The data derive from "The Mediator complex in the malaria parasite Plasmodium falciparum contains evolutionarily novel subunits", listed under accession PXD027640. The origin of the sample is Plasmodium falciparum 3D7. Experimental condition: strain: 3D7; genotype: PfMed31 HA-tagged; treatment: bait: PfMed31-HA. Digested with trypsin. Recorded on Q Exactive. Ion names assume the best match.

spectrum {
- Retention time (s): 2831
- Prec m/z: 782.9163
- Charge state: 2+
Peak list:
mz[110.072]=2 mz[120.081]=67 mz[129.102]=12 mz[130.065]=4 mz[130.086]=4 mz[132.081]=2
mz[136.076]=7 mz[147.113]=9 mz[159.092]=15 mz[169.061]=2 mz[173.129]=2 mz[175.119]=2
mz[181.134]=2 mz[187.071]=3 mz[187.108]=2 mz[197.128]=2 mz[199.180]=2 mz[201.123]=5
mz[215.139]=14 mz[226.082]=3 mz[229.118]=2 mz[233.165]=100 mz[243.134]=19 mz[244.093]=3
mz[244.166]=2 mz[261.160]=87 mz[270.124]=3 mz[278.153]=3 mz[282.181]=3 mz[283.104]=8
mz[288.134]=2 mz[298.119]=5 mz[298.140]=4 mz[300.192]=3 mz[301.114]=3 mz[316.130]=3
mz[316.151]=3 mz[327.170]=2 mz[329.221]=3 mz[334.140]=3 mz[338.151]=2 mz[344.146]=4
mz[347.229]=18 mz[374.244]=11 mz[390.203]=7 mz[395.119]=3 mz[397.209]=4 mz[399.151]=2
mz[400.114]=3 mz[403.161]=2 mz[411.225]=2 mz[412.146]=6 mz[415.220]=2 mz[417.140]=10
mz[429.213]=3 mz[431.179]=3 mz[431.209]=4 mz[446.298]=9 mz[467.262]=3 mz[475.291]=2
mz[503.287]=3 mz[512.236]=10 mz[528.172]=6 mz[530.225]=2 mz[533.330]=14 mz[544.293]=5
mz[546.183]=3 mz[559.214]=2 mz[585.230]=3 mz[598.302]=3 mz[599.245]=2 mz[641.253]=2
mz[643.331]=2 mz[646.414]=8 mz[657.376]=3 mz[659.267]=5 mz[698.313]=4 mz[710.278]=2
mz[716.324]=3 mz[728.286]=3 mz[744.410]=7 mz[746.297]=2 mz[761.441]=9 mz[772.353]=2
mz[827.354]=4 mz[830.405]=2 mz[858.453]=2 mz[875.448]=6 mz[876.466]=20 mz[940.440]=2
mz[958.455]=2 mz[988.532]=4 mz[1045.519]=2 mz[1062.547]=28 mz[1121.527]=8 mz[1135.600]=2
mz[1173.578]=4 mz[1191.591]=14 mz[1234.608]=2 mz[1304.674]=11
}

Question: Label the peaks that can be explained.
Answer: 147.113 -> y1+, 347.229 -> y3+, 446.298 -> y4+, 533.330 -> y5+, 646.414 -> y6+, 761.441 -> y7+, 876.466 -> y8+, 1062.547 -> y9+, 1191.591 -> y10+, 1304.674 -> y11+, 261.160 -> b2+, 374.244 -> b3+, 503.287 -> b4+, 129.102 -> y1-H2O+, 130.086 -> y1-NH3+, 329.221 -> y3-H2O+, 744.410 -> y7-NH3+, 858.453 -> y8-H2O+, 1045.519 -> y9-NH3+, 1173.578 -> y10-H2O+, 233.165 -> a2+, 475.291 -> a4+, 173.129 -> int(LS-CO), 187.108 -> int(SV), 201.123 -> int(LS), 215.139 -> int(LE-CO), 229.118 -> int(DL), 243.134 -> int(LE), 282.181 -> int(LSV-H2O), 288.134 -> int(EW-CO), 298.119 -> int(EW-H2O), 298.140 -> int(DLS-H2O), 300.192 -> int(LSV), 316.130 -> int(EW), 316.151 -> int(DLS), 344.146 -> int(DDL), 390.203 -> int(FLE), 415.220 -> int(DLSV), 417.140 -> int(WDD), 429.213 -> int(LEW), 431.179 -> int(DDLS), 530.225 -> int(WDDL), 546.183 -> int(EWDD), 120.081 -> imm F, 159.092 -> imm W

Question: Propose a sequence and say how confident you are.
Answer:
1. LFLEWDDLSVISK (secure)

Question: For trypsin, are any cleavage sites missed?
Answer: None.

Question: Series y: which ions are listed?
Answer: y1, y3, y4, y5, y6, y7, y8, y9, y10 and y11.